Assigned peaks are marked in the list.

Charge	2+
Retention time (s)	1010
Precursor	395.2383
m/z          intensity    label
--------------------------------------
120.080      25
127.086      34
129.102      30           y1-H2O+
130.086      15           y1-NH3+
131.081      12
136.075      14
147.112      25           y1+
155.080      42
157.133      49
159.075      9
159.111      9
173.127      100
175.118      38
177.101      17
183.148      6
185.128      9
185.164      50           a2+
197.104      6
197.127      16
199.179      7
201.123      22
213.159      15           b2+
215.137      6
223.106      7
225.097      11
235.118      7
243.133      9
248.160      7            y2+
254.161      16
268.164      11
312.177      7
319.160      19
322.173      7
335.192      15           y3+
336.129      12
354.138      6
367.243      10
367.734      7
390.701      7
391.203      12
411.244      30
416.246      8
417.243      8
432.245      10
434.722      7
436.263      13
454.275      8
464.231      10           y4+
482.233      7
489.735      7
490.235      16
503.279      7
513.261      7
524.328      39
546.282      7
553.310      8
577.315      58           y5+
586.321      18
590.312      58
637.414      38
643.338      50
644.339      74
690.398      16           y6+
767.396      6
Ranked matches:
#1 VILESTK (99%)
PTMs: none | Molecular formula: C35H64N8O12 | Theoretical neutral mass: 788.4644 Da | Precursor error: -2.9 ppm | Share of listed intensity explained: 19% | Source protein: Probable coatomer subunit gamma (copg-1, Q22498) | Protein's organism: Caenorhabditis elegans | Measured neutral mass: 788.462 Da | Order not fixed by the main ion series: none

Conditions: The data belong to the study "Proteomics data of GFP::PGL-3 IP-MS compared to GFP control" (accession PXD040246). In terms of species, the sample is from Caenorhabditis elegans. Sample details: material: embryos; treatment: heat stress (26 °C); extract: GFP-Trap immunoprecipitation. The digestion used trypsin. Note that the data were acquired on Orbitrap Exploris 480 with HCD fragmentation.